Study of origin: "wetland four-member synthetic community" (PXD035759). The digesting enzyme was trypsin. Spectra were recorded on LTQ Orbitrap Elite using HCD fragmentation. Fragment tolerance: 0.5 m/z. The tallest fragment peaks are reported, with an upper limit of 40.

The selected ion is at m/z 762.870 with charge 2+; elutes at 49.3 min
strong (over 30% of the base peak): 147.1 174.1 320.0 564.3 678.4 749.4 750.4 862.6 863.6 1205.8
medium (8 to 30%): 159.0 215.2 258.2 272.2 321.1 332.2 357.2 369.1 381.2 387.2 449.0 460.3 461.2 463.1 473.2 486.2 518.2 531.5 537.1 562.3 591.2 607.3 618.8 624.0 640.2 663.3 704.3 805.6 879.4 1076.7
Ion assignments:
- y8, 862.6
- y7, 749.4
- b4, 564.3
- b2, 320.0
- y7 M+1, 750.4
- y11, 1205.8
- y6, 678.4
- y1, 147.1
- y8 M+1, 863.6
- y3, 332.2
- b5, 663.3
- y5, 607.3
- b3, 449.0
- y4, 460.3
- y10, 1076.7
Top candidate: TW[Dioxidation]EDVIAAFQNAK (confidence 90%)
Mods: dioxidation on W2
Explained intensity: 55%
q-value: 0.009
Protein's organism: Ruminiclostridium cellulolyticum